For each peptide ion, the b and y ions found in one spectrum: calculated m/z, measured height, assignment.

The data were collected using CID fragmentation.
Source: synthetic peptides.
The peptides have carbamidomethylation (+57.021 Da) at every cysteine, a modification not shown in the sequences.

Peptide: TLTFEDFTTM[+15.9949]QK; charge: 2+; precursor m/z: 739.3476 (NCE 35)
215.1390=2.4 (b_2)
275.1714=6.0 (y_2)
316.1867=10.8 (b_3)
422.2068=18.1 (y_3)
443.7024=3.6 (y_7^2)
463.2551=6.0 (b_4)
508.2237=6.0 (y_8^2)
523.2545=33.7 (y_4)
581.7579=4.8 (y_9^2)
592.2977=12.0 (b_5)
624.3021=43.4 (y_5)
632.2817=100.0 (y_10^2)
688.8237=13.3 (y_11^2)
707.3246=36.1 (b_6)
771.3705=27.7 (y_6)
854.3931=13.3 (b_7)
886.3975=41.0 (y_7)
955.4407=13.3 (b_8)
1015.4401=38.5 (y_8)
1056.4884=4.8 (b_9)
1162.5085=32.5 (y_9)
1203.5238=4.8 (b_10)
1263.5562=34.9 (y_10)
1331.5824=6.0 (b_11)

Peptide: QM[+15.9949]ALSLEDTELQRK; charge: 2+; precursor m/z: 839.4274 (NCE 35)
303.2139=7.7 (y_2)
544.3566=23.1 (y_4)
609.8199=7.7 (y_10^2)
673.3992=30.8 (y_5)
701.8804=15.4 (y_12^2)
766.3747=46.1 (b_13^2)
774.4468=100.0 (y_6)
775.3981=61.5 (y_13^2)
789.3811=7.7 (b_7)
889.4738=23.1 (y_7)
904.4081=23.1 (b_8)
1018.5164=23.1 (y_8)
1131.6005=15.4 (y_9)
1218.6324=30.8 (y_10)
1402.7537=7.7 (y_12)

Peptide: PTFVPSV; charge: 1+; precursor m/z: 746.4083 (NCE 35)
302.1711=22.0 (y_3)
346.1761=27.0 (b_3)
401.2395=6.0 (y_4)
445.2445=100.0 (b_4)
542.2973=7.0 (b_5)
548.3079=1.0 (y_5)
629.3293=7.0 (b_6)

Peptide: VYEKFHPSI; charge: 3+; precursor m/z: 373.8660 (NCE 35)
132.1019=6.0 (y_1)
219.1339=2.0 (y_2)
263.1390=12.0 (b_2)
316.1867=23.0 (y_3)
364.7081=8.0 (y_6^2)
392.1816=1.0 (b_3)
402.7056=20.0 (b_6^2)
429.2294=36.0 (y_7^2)
451.2320=1.0 (b_7^2)
494.7480=53.0 (b_8^2)
510.7611=100.0 (y_8^2)
600.3140=1.0 (y_5)
728.4090=1.0 (y_6)
804.4039=1.0 (b_6)

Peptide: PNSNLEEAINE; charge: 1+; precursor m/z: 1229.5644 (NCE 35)
413.1779=5.0 (b_4)
446.2245=1.0 (y_4)
526.2620=20.0 (b_5)
575.2672=3.0 (y_5)
655.3046=25.0 (b_6)
704.3098=4.0 (y_6)
784.3472=29.0 (b_7)
817.3938=3.0 (y_7)
855.3843=58.0 (b_8)
931.4367=8.0 (y_8)
968.4683=100.0 (b_9)
1018.4688=3.0 (y_9)
1082.5112=96.0 (b_10)
1132.5117=3.0 (y_10)

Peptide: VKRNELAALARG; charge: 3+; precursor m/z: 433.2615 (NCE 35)
208.6344=1.0 (y_4^2)
228.1707=2.0 (b_2)
232.1404=3.0 (y_2)
244.1530=5.0 (y_5^2)
249.6610=1.0 (b_4^2)
279.6715=3.0 (y_6^2)
303.1775=33.0 (y_3)
314.1823=12.0 (b_5^2)
336.2136=4.0 (y_7^2)
370.7243=89.0 (b_6^2)
384.2718=7.0 (b_3)
400.7349=16.0 (y_8^2)
406.2429=71.0 (b_7^2)
416.2616=62.0 (y_4)
441.7614=19.0 (b_8^2)
457.7563=2.0 (y_9^2)
487.2987=100.0 (y_5)
498.3147=21.0 (b_4)
533.8220=5.0 (b_10^2)
535.8069=19.0 (y_10^2)
558.3358=96.0 (y_6)
599.8544=11.0 (y_11^2)
611.8726=7.0 (b_11^2)
627.3573=8.0 (b_5)
671.4199=6.0 (y_7)
740.4413=10.0 (b_6)
811.4785=4.0 (b_7)

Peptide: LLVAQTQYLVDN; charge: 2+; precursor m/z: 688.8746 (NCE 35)
227.1754=3.0 (b_2)
248.0877=31.0 (y_2)
326.2438=7.0 (b_3)
347.1561=16.0 (y_3)
397.2809=3.0 (b_4)
460.2402=15.0 (y_4)
525.3395=25.0 (b_5)
623.3035=32.0 (y_5)
626.3872=7.0 (b_6)
751.3621=7.0 (y_6)
754.4457=19.0 (b_7)
852.4098=31.0 (y_7)
917.5091=24.0 (b_8)
980.4683=6.0 (y_8)
1030.5931=47.0 (b_9)
1051.5055=16.0 (y_9)
1129.6616=100.0 (b_10)
1244.6885=21.0 (b_11)

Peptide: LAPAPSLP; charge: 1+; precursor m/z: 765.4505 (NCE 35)
282.1812=5.0 (b_3)
316.1867=40.0 (y_3)
353.2183=4.0 (b_4)
413.2395=1.0 (y_4)
450.2711=28.0 (b_5)
484.2766=100.0 (y_5)
537.3031=6.0 (b_6)
652.3665=2.0 (y_7)

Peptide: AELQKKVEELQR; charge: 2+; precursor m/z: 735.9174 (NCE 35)
303.1775=3.0 (y_2)
314.1711=8.0 (b_3)
399.2476=1.0 (b_7^2)
416.2616=17.0 (y_3)
442.2296=10.0 (b_4)
451.2587=2.0 (y_7^2)
515.3062=11.0 (y_8^2)
528.2902=2.0 (b_9^2)
545.3042=29.0 (y_4)
570.3246=29.0 (b_5)
579.3355=7.0 (y_9^2)
635.8775=90.0 (y_10^2)
674.3468=44.0 (y_5)
698.4196=14.0 (b_6)
700.3988=8.0 (y_11^2)
773.4152=79.0 (y_6)
797.4880=13.0 (b_7)
901.5101=100.0 (y_7)
926.5306=14.0 (b_8)
1029.6051=45.0 (y_8)
1055.5731=11.0 (b_9)
1157.6637=7.0 (y_9)
1168.6572=3.0 (b_10)
1270.7478=2.0 (y_10)
1296.7158=6.0 (b_11)

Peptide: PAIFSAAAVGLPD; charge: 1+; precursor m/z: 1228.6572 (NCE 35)
429.2496=1.0 (b_4)
658.3559=3.0 (b_7)
729.3930=11.0 (b_8)
800.4149=2.0 (y_9)
828.4614=30.0 (b_9)
885.4828=32.0 (b_10)
998.5670=100.0 (b_11)
1095.6198=2.0 (b_12)